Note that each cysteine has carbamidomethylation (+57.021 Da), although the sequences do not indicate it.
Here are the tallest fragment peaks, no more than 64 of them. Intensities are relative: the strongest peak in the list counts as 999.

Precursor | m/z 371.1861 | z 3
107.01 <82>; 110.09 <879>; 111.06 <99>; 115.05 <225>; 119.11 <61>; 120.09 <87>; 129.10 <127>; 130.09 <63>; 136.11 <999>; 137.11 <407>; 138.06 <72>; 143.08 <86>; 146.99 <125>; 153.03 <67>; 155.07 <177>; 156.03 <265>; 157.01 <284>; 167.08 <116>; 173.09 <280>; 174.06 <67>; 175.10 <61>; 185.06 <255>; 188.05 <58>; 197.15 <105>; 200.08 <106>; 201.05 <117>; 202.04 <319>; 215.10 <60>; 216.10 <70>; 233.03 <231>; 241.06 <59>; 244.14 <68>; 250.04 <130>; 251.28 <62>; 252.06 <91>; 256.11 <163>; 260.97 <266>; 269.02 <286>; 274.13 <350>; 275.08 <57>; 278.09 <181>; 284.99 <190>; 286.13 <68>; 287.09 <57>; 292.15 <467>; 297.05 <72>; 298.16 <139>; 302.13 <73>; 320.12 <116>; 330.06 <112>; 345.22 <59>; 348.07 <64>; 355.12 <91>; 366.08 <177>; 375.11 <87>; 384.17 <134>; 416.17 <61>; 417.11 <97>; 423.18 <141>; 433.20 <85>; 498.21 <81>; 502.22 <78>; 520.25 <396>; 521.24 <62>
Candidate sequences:
1) SNYNLPMHK[+8.0142] - confident
Mods: a heavy SILAC label on K9
Calculated monoisotopic mass: 1110.5372 Da
Explained intensity: 39%
Cleavages seen: 5 of 8
Protein: Large ribosomal subunit protein uL4 (RPL4, P36578)
Organism: Homo sapiens
Observed mass: 1110.536 Da
Matched peaks:
107.01 <82> [n/a]; 110.09 <879> [imm. H]; 111.06 <99> [n/a]; 115.05 <225> [n/a]; 119.11 <61> [n/a]; 120.09 <87> [n/a]; 129.10 <127> [n/a]; 130.09 <63> [n/a]; 136.11 <999> [imm. Y]; 137.11 <407> [n/a]; 138.06 <72> [n/a]; 143.08 <86> [n/a]; 146.99 <125> [n/a]; 153.03 <67> [n/a]; 155.07 <177> [y1]; 156.03 <265> [n/a]; 157.01 <284> [n/a]; 167.08 <116> [n/a]; 173.09 <280> [n/a]; 174.06 <67> [n/a]; 175.10 <61> [n/a]; 185.06 <255> [b2-17]; 188.05 <58> [n/a]; 197.15 <105> [n/a]; 200.08 <106> [n/a]; 201.05 <117> [n/a]; 202.04 <319> [b2]; 215.10 <60> [n/a]; 216.10 <70> [n/a]; 233.03 <231> [n/a]; 241.06 <59> [n/a]; 244.14 <68> [n/a]; 250.04 <130> [n/a]; 251.28 <62> [n/a]; 252.06 <91> [n/a]; 256.11 <163> [n/a]; 260.97 <266> [n/a]; 269.02 <286> [n/a]; 274.13 <350> [y2-18]; 275.08 <57> [n/a]; 278.09 <181> [n/a]; 284.99 <190> [n/a]; 286.13 <68> [n/a]; 287.09 <57> [n/a]; 292.15 <467> [y2]; 297.05 <72> [n/a]; 298.16 <139> [n/a]; 302.13 <73> [n/a]; 320.12 <116> [n/a]; 330.06 <112> [n/a]; 345.22 <59> [b6(2+)]; 348.07 <64> [b3-17]; 355.12 <91> [n/a]; 366.08 <177> [n/a]; 375.11 <87> [n/a]; 384.17 <134> [n/a]; 416.17 <61> [n/a]; 417.11 <97> [n/a]; 423.18 <141> [y3]; 433.20 <85> [n/a]; 498.21 <81> [n/a]; 502.22 <78> [n/a]; 520.25 <396> [y4]; 521.24 <62> [y4 isotope]

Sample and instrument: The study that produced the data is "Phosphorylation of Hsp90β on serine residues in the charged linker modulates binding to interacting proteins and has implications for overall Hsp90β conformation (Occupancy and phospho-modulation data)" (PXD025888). Organism: Homo sapiens. Instrument: Orbitrap Fusion. The fragment scans are low resolution (about ±0.5 m/z).